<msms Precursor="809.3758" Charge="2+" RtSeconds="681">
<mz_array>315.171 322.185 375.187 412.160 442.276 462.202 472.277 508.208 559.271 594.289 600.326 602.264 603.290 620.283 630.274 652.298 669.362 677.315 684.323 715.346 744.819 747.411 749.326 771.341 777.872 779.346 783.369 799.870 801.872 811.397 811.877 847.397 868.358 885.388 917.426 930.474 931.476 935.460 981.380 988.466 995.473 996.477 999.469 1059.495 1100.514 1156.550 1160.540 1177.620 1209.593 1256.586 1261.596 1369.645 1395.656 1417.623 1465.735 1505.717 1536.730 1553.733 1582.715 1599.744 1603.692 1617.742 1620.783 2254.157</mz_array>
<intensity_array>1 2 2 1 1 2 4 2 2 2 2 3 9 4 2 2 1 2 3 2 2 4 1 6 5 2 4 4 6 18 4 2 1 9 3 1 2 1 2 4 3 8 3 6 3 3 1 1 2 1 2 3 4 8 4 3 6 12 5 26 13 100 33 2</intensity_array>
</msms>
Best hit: LSNM(ox)GTLNSSM(ox)QFR (confidence 90%)
Molecular formula: C65H108N20O24S2 | From protein: Prickle-like protein 2 (Prickle2, Q80Y24) | Organism: Mus musculus | Order taken from the database: L1-S2, G5-T6, S10-Q12, F13-R14
Assigned peaks: y2 = 322.185, y5 = 684.323, y6 = 771.341, y7 = 885.388, y10 = 1156.550, y11^2 = 652.298, y12 = 1417.623, b3 = 315.171, b4 = 462.202, b6 = 620.283, b8 = 847.397, y7-17 = 868.358, b6-18 = 602.264, b7-64 = 669.362, b7-18 = 715.346, parent = 1617.742

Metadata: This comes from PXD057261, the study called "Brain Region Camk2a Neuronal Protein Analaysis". The sample was sourced from Mus musculus. Brain tissue sonicated in urea/SDS lysis buffer, lipid and nucleic acid removal, pre-clearing, enrichment of azide-labelled proteins on DBCO agarose beads, digestion, desalting; nanoElute C18 25 cm, 32 min gradient, timsTOF Pro DDA-PASEF. Conditions of this sample: extract: BONCAT-labelled protein enrichment (DBCO beads). Proteins were subjected to digestion with trypsin. Instrument | timsTOF Pro.